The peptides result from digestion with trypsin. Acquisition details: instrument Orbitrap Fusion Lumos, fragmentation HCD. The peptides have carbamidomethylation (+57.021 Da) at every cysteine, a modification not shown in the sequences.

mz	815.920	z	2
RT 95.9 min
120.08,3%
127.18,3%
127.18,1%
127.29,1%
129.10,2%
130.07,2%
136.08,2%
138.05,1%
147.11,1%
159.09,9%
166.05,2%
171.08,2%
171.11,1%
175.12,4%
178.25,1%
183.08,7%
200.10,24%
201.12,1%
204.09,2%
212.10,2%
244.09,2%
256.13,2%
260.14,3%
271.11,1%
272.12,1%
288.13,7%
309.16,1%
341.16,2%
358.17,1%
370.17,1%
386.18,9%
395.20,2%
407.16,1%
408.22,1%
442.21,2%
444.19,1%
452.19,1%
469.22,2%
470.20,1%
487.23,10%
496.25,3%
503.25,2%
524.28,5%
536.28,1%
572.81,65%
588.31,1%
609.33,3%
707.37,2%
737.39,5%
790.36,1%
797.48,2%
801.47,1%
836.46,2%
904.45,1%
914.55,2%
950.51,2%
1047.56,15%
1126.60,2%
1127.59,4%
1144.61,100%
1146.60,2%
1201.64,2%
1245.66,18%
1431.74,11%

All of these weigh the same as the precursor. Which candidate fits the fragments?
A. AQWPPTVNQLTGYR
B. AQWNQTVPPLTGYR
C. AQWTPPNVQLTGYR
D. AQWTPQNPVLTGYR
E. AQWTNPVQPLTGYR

Answer: C

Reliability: 99%
Matched peaks: 136.08 is imm Y; 159.09 is imm W; 175.12 is y_1; 183.08 is b_2-NH3; 200.10 is b_2; 212.10 is internal PN; 260.14 is internal WT-CO; 288.13 is internal WT; 309.16 is internal PPN; 386.18 is b_3; 395.20 is y_3; 408.22 is internal PPNV; 469.22 is b_4-H2O; 470.20 is b_4-NH3; 487.23 is b_4; 496.25 is y_4; 524.28 is y_9^2+; 536.28 is internal PPNVQ; 572.81 is y_10^2+; 609.33 is y_5; 707.37 is y_12-H2O^2+; 737.39 is y_6; 836.46 is y_7; 950.51 is y_8; 1047.56 is y_9; 1126.60 is y_10-H2O; 1127.59 is y_10-NH3; 1144.61 is y_10; 1245.66 is y_11; 1431.74 is y_12